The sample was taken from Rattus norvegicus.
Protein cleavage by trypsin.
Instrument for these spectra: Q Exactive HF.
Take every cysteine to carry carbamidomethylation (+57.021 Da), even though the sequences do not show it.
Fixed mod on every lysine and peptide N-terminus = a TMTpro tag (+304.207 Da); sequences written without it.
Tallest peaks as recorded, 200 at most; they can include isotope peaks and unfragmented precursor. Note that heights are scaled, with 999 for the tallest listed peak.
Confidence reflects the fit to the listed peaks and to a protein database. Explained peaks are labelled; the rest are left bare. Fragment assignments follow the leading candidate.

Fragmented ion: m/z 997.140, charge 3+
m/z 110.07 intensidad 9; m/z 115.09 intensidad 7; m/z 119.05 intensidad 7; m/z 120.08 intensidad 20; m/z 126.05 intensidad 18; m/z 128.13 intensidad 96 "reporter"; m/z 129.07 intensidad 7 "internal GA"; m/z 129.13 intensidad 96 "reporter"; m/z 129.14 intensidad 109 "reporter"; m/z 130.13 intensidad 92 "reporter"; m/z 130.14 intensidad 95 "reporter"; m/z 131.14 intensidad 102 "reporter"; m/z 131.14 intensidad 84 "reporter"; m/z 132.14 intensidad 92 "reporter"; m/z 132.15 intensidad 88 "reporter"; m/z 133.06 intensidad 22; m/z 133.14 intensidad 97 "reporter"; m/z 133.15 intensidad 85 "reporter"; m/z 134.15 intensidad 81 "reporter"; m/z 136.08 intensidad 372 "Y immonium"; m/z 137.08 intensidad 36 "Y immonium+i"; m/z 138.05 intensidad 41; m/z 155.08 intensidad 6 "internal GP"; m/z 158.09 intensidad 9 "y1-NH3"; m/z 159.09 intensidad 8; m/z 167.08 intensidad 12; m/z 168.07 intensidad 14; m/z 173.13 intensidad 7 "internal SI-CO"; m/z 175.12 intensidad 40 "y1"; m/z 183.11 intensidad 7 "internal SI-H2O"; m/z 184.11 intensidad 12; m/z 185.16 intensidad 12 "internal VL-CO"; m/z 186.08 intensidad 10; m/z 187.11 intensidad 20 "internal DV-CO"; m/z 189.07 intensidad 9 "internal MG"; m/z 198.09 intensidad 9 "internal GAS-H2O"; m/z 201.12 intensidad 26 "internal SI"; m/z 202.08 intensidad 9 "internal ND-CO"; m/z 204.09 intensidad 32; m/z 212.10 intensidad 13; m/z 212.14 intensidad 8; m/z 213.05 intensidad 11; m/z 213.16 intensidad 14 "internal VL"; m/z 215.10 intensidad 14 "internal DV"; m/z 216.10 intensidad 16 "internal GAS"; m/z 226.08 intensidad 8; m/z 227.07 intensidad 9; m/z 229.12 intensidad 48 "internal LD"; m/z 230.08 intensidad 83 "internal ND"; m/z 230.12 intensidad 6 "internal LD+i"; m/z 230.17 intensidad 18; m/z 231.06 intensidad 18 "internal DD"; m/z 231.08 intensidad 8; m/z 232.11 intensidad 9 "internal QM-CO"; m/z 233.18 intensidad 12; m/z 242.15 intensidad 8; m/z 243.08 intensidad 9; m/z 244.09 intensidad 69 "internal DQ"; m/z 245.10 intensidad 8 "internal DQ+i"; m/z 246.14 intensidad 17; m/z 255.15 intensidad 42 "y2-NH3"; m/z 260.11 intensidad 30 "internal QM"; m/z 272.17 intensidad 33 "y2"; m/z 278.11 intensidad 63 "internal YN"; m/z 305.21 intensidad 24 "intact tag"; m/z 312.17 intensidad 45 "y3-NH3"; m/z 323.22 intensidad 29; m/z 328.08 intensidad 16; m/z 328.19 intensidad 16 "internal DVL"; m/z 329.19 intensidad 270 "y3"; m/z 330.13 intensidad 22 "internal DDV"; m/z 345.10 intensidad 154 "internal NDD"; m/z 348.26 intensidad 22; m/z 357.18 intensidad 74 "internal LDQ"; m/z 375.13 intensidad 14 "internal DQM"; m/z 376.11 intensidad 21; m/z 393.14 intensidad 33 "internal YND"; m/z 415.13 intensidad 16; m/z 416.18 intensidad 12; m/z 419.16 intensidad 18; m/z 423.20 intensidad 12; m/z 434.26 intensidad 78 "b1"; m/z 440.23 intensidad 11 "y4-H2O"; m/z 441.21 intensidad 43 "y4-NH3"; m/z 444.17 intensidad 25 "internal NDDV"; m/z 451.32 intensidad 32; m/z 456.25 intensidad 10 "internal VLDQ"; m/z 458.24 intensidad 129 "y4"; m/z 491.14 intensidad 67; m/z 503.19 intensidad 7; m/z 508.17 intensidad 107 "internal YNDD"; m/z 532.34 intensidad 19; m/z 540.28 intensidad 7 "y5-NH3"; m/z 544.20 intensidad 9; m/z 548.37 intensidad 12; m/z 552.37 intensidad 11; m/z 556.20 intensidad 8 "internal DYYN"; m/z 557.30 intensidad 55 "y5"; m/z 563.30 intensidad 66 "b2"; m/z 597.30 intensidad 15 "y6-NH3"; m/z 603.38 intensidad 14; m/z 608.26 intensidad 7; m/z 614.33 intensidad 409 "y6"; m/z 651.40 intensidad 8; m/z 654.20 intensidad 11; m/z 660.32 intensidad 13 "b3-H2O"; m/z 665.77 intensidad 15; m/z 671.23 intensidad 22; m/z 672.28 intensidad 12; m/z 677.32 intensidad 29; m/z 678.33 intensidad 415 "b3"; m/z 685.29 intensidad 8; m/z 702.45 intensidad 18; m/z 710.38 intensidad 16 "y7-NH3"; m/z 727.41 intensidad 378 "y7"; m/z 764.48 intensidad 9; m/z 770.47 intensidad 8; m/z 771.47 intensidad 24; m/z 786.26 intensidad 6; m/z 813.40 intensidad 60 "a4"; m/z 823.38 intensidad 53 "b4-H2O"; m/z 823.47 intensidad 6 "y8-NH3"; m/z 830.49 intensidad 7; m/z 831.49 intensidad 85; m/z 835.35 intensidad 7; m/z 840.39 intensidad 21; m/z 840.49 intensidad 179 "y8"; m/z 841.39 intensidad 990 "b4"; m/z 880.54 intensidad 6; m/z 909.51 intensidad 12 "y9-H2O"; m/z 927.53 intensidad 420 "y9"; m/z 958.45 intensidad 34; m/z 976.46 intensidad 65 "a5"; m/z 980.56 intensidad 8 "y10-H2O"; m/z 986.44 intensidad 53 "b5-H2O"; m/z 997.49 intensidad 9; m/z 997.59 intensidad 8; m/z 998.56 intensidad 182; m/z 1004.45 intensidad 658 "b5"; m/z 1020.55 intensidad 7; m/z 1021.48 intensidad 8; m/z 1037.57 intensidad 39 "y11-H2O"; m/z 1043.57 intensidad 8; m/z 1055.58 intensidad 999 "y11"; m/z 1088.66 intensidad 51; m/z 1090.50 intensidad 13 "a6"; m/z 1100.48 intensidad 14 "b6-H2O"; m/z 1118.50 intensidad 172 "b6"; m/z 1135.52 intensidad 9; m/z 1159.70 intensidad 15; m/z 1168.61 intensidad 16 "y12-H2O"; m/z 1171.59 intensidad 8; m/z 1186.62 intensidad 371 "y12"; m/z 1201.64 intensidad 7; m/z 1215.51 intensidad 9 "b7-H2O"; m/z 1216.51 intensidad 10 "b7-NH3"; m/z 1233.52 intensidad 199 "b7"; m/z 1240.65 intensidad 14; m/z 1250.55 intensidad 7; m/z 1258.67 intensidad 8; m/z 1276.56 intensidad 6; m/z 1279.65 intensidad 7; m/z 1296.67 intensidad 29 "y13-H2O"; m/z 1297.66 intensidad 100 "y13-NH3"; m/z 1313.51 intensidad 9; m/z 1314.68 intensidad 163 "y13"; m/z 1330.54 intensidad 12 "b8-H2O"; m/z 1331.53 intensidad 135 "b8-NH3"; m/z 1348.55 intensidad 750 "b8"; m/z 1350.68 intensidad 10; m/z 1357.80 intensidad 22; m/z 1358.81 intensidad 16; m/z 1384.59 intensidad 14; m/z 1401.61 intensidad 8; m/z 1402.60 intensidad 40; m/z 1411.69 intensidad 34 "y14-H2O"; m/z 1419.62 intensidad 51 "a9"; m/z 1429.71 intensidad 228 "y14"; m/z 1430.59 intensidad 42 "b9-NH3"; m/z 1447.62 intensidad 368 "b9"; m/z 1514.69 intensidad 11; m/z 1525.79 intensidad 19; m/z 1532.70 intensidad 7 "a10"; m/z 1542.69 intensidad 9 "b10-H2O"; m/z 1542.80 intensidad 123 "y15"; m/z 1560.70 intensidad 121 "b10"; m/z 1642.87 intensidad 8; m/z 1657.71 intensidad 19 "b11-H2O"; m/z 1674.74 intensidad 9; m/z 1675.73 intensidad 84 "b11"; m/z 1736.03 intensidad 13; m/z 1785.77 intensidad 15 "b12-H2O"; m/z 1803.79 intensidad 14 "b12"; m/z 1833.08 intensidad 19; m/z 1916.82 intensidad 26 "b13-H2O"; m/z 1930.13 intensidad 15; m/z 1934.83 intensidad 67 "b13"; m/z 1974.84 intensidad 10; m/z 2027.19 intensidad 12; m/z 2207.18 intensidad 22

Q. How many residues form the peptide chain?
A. Residue count: 24.

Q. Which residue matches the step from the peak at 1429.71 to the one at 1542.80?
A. That is a gap of 113.09, so it matches leucine or isoleucine (L/I) (residue mass 113.08).

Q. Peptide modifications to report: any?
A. No, none to report.

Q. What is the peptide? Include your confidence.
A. EEDYYNDDVLDQMGASILGVEGPR, 99%

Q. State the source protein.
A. NLR family member X1 (Nlrx1, Q5FVQ8), residues 583 to 606.

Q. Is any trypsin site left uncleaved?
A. No missed cleavages.

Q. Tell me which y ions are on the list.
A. y1, y2, y3, y4, y5, y6, y7, y8, y9, y11, y12, y13, y14 and y15.